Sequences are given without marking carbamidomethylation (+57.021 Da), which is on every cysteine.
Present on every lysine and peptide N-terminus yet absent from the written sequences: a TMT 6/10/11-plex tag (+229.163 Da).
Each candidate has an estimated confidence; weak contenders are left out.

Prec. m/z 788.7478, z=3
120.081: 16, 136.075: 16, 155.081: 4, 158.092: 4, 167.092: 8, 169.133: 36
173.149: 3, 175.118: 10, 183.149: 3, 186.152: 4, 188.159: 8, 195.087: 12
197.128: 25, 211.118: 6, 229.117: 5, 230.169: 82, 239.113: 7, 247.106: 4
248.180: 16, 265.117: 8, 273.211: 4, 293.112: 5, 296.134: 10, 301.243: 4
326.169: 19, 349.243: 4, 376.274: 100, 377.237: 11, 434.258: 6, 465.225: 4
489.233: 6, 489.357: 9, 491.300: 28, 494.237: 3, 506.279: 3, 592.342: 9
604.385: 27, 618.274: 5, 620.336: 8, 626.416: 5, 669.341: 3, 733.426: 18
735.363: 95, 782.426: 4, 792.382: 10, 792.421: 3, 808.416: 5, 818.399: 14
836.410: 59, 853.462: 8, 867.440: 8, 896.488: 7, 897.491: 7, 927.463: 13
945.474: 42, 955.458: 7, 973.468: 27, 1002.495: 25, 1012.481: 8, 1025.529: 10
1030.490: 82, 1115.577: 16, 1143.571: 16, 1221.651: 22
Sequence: FGWDTHGLPVEYEIDK
Posterior probability: 99%
PTMs: only the fixed ones; Chemical formula: C105[13C]8H164N22[15N]2O31; Calculated monoisotopic mass: 2363.2203 Da; Share of listed intensity explained: 87%; Backbone bonds with an ion: 14 of 15; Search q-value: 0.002; Observed mass: 2363.222 Da
Marked peaks:
120.081: 16 <imm F>, 136.075: 16 <imm Y>, 155.081: 4 <?>, 158.092: 4 <?>, 167.092: 8 <int HG-CO>, 169.133: 36 <int PV-CO>
173.149: 3 <?>, 175.118: 10 <?>, 183.149: 3 <?>, 186.152: 4 <?>, 188.159: 8 <?>, 195.087: 12 <int HG>
197.128: 25 <int PV>, 211.118: 6 <int TH-CO>, 229.117: 5 <int VE>, 230.169: 82 <cleaved tag>, 239.113: 7 <int TH>, 247.106: 4 <?>
248.180: 16 <?>, 265.117: 8 <int EY-CO>, 273.211: 4 <?>, 293.112: 5 <int EY>, 296.134: 10 <int THG>, 301.243: 4 <?>
326.169: 19 <int PVE>, 349.243: 4 <a(1)>, 376.274: 100 <y(1)>, 377.237: 11 <b(1)>, 434.258: 6 <b(2)>, 465.225: 4 <?>
489.233: 6 <int PVEY>, 489.357: 9 <?>, 491.300: 28 <y(2)>, 494.237: 3 <?>, 506.279: 3 <?>, 592.342: 9 <a(3)>
604.385: 27 <y(3)>, 618.274: 5 <int PVEYE>, 620.336: 8 <b(3)>, 626.416: 5 <?>, 669.341: 3 <?>, 733.426: 18 <y(4)>
735.363: 95 <b(4)>, 782.426: 4 <?>, 792.382: 10 <?>, 792.421: 3 <?>, 808.416: 5 <a(5)>, 818.399: 14 <b(5)-H2O>
836.410: 59 <b(5)>, 853.462: 8 <?>, 867.440: 8 <?>, 896.488: 7 <y(5)>, 897.491: 7 <y(5) isotope>, 927.463: 13 <?>
945.474: 42 <a(6)>, 955.458: 7 <b(6)-H2O>, 973.468: 27 <b(6)>, 1002.495: 25 <a(7)>, 1012.481: 8 <b(7)-H2O>, 1025.529: 10 <y(6)>
1030.490: 82 <b(7)>, 1115.577: 16 <a(8)>, 1143.571: 16 <b(8)>, 1221.651: 22 <y(8)>

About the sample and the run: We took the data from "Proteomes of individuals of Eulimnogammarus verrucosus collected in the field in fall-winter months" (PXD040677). Conditions of this sample: organism: Eulimnogammarus verrucosus; material: whole body; setting: lake littoral, field collected. Protein cleavage by trypsin. Recorded on Q Exactive HF. Peaks come from MaxQuant's processed lists, in which most multiply charged fragments are given as 1+.